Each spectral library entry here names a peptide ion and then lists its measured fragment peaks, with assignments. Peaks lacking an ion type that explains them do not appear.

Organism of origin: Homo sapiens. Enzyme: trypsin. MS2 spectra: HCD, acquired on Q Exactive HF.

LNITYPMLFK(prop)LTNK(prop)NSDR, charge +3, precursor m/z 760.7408
175.119 : 459 = y1
215.140 : 129 = int. IT
228.136 : 786 = b2
229.101 : 266 = int. PM
342.188 : 192 = int. PML
445.285 : 136 = int. LFK(prop)
491.221 : 183 = y4
673.376 : 164 = int. PMLFK(prop)
675.354 : 220 = y5
789.385 : 384 = y6
838.457 : 138 = y13++
890.433 : 999 = y7
1003.524 : 817 = y8
1187.638 : 369 = y9
1334.711 : 381 = y10
1447.809 : 153 = y11
Conf.: 0.90